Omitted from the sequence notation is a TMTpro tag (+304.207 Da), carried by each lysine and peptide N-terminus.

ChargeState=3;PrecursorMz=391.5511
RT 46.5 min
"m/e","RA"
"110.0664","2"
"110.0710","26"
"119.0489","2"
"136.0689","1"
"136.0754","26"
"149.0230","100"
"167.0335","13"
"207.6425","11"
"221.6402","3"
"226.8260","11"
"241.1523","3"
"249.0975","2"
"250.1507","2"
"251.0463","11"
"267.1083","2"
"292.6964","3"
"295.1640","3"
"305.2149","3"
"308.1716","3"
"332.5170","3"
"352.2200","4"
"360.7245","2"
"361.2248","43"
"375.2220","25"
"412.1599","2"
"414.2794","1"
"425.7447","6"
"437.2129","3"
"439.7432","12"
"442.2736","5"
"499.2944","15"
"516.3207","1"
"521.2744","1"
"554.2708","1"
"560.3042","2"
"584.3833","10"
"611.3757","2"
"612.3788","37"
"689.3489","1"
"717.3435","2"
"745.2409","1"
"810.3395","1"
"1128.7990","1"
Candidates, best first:
  HGLHEYL (prob. 98%)
Mods: only the fixed ones
Molecular formula: C48[13C]7H82N12[15N]2O14
Calculated mass: 1171.6310 Da
Mass error: +0.4 ppm
Order not fixed by the main ion series: none
Peak identities: 295.16 y2+, 442.27 b1+, 221.64 b1++, 499.29 b2+, 250.15 b2++, 612.38 b3+, 375.22 b4++, 439.74 b5++, 521.27 b6++, 414.28 a1+, 584.38 a3+, 249.10 internal HE-H2O, 267.11 internal HE, 308.17 internal GLH, 437.21 internal GLHE, 110.07 imm. H, 136.08 imm. Y, 305.21 whole tag

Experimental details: Digestion of the proteins employed trypsin. Which instrument? Orbitrap Fusion Lumos.